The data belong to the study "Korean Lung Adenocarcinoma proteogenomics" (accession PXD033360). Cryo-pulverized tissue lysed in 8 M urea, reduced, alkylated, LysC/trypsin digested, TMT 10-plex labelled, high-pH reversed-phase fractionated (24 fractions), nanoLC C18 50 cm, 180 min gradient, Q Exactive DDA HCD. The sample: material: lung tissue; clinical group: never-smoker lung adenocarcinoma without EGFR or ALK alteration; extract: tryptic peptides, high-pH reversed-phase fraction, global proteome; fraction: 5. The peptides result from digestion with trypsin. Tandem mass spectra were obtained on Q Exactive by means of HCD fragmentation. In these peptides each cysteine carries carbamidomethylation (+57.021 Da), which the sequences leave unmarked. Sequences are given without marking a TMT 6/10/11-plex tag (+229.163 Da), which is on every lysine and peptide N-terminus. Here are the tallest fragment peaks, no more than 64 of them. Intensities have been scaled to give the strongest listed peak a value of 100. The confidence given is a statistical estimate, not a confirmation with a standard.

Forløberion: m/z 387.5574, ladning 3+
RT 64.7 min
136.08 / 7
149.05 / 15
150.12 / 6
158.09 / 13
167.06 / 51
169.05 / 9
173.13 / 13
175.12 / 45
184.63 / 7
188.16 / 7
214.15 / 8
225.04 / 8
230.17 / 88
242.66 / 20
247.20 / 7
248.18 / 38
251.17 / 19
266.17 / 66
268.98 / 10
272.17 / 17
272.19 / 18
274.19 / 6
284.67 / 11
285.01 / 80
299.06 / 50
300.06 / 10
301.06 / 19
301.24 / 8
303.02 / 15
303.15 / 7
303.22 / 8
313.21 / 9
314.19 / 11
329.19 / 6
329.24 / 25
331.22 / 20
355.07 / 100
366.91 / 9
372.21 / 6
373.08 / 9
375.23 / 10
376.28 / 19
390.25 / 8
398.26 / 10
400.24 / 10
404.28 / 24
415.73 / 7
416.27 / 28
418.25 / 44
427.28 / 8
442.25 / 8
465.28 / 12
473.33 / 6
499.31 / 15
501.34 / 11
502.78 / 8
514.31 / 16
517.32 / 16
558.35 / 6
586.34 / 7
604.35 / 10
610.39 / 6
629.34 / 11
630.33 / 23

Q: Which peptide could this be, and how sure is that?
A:
1. TSPDSLRR - highly likely

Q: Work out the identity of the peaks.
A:
158.09 y1-NH3
175.12 y1
230.17 intact tag
266.17 y4^2+
303.22 a1
313.21 y2-H2O
314.19 y2-NH3
331.22 b1
372.21 y6^2+
390.25 a2
400.24 b2-H2O
415.73 y7^2+
418.25 b2
427.28 y3-NH3
514.31 y4-NH3
629.34 y5-NH3
630.33 b4